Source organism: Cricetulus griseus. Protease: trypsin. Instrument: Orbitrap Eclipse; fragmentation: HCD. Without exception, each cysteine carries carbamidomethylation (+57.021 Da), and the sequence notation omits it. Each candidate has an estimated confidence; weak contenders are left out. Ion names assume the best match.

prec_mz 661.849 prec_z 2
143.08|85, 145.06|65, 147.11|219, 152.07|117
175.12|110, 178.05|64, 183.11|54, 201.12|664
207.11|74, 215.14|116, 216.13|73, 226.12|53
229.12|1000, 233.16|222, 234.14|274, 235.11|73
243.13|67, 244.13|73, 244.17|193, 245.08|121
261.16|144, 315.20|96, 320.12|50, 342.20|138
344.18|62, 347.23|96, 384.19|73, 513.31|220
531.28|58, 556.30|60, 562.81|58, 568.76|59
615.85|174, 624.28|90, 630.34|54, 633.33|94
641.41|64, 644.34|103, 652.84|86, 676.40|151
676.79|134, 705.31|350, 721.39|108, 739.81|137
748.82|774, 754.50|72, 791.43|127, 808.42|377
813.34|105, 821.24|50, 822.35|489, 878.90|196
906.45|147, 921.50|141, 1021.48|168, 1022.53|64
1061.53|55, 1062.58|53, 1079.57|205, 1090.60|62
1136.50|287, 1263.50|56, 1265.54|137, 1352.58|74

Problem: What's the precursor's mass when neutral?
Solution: Applying (m/z − 1.00728) × 2 yields 1321.683 Da.

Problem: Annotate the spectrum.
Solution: 808.42 (y(8)) | 147.11 (y(1)) | 1079.57 (y(11)) | 244.17 (y(2)) | 921.50 (y(9)) | 315.20 (y(3)) | 652.84 (precursor-H2O++) | 244.13 (b(3)) | 216.13 (a(3)) | 384.19 (b(5)-H2O) | 145.06 (b(2)) | 531.28 (y(11)-H2O++) | 1061.53 (b(12)-H2O) | 226.12 (b(3)-H2O)

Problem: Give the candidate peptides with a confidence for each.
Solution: SGVGTLSGSYVAPK
Confidence: 99%
Could also be: nothing close

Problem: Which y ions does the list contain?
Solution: y1, y2, y3, y8, y9 and y11.

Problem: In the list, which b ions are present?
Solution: b2 and b3.

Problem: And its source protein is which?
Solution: AP-1 complex subunit beta-1-like protein (H671_1g1182, A0A061INS0), residues 707 to 720; the same sequence is also encoded elsewhere (other genes: 1).

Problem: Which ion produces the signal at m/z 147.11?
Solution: The ion observed at m/z 147.11 is y(1). It represents the last residue (K), charge 1+.